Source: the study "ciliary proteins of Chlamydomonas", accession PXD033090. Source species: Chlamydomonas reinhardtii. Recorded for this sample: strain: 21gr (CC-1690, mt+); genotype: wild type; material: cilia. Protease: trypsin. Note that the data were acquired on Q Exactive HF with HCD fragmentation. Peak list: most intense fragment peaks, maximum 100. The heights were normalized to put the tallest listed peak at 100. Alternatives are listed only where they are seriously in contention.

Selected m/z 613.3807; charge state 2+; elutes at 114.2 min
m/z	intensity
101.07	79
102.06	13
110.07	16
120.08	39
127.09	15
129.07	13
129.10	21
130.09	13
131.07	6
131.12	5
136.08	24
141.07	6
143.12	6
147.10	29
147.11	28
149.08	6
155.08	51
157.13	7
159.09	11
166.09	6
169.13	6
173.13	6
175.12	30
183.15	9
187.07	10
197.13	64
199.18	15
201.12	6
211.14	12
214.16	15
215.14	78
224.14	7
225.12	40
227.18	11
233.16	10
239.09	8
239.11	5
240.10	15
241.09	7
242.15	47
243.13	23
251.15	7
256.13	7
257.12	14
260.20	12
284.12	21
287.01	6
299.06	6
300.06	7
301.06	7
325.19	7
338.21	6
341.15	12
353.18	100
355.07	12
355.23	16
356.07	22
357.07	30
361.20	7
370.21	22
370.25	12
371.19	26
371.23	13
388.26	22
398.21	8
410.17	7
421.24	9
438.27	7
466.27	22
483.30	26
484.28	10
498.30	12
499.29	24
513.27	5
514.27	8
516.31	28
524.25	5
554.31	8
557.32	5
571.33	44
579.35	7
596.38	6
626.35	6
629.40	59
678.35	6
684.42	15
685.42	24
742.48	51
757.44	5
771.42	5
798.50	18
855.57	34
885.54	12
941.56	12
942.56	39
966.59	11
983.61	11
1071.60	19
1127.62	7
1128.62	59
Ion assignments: 147.11 = y1 +K; 260.20 = y2 +L; 388.26 = y3 +Q; 516.31 = y4 +Q; 629.40 = y5 +L; 742.48 = y6 +L; 855.57 = y7 +L; 243.13 = b2 +EL; 371.19 = b3 +Q; 484.28 = b4 +L; 129.10 = y1-H2O; 130.09 = y1-NH3; 371.23 = y3-NH3; 498.30 = y4-H2O; 499.29 = y4-NH3; 966.59 = y8-NH3; 225.12 = b2-H2O; 353.18 = b3-H2O; 466.27 = b4-H2O; 579.35 = b5-H2O; 102.06 = a1; 215.14 = a2; 355.23 = int. LQL; 370.21 = int. LQQ; 101.07 = Q immonium
Peptide call: ELQLLLQQLK (firm)
Elemental formula: C56H100N14O16
Mass error: +2.2 ppm
Explained intensity: 41%
Bond coverage: 8 of 9
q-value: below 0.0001
From protein: Heterokaryon incompatibility domain-containing protein (CHLRE_05g245500v5, A0A2K3DS71)
Residues: 575-584
Order not shown by the fragments: E1-L2